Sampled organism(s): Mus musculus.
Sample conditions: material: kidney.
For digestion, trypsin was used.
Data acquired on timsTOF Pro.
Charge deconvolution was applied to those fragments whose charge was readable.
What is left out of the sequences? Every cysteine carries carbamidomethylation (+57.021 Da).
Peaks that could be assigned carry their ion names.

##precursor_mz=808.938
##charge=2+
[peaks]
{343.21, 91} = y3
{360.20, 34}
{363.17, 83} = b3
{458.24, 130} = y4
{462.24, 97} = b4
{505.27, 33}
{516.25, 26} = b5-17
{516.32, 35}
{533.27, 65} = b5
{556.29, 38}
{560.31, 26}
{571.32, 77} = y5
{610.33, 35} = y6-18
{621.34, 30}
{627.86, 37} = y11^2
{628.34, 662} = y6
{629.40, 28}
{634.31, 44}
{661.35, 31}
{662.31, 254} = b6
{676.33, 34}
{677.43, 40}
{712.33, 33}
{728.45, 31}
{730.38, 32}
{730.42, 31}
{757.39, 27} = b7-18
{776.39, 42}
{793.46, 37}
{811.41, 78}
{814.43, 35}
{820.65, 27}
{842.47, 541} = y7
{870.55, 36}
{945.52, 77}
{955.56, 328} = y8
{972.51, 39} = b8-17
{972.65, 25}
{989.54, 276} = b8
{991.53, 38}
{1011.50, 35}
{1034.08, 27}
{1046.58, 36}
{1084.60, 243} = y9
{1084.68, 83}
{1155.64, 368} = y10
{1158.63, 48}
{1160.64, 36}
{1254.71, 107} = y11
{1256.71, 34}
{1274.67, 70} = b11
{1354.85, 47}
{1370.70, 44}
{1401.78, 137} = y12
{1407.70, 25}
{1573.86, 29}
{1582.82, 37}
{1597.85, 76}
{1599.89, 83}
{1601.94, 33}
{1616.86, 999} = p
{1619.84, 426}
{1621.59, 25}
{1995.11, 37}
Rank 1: NTFVAELK[hydroxyisobutyryl]GLDPAR 0.90
Mods: hydroxyisobutyrylation on K8
Formula: C72H117N19O23
Source protein: Malate dehydrogenase, mitochondrial (Mdh2, P08249)
Species: Mus musculus
Specificity: one end was not made by the enzyme
Order taken from the database: N1-T2, P12-R14